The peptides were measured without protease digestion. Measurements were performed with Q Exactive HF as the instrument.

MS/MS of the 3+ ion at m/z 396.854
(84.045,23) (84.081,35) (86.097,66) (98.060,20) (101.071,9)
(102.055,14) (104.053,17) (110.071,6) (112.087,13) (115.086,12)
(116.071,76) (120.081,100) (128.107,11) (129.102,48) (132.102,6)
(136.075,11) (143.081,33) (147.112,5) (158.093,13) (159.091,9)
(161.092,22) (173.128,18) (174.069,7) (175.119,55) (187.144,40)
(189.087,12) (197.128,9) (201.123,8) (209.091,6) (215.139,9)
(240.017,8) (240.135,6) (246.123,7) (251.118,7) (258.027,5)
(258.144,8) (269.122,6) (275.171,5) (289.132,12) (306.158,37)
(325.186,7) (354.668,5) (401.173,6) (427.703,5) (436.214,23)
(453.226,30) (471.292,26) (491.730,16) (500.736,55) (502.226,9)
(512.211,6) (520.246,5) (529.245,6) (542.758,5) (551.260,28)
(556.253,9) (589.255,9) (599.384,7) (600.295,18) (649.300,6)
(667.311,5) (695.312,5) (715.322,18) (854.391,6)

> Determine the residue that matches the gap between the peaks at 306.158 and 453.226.
A difference of 147.068 is observed; it matches phenylalanine (F), residue mass 147.068.

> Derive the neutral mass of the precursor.
That works out to 1187.540 Da: (m/z − 1.00728) × 3.

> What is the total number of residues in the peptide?
Peptide length = 9 residues.

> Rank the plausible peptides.
1) STERDFFMR (firm)

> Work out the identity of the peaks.
Imm-E-H2O	84.045
Imm-E	102.055
Imm-M	104.053
Imm-R-NH3	112.087
Imm-F	120.081
y1-NH3	158.093
a2	161.092
y1	175.119
b2	189.087
y2-NH3	289.132
y2	306.158
y6-NH3 2+	427.703
y6 2+	436.214
y3	453.226
y7-H2O 2+	491.730
y7 2+	500.736
int. TERD	502.226
y8 2+	551.260
b5	589.255
y4	600.295
y5	715.322
y6-NH3	854.391

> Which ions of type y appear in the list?
y1, y2, y3, y4, y5, y6, y7 and y8.

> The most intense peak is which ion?
That's Imm-F at m/z 120.081, in other words the immonium ion of phenylalanine.

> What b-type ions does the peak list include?
b2 and b5.

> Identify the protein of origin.
Endothelial PAS domain-containing protein 1 (EPAS1, Q99814), residues 163 to 171.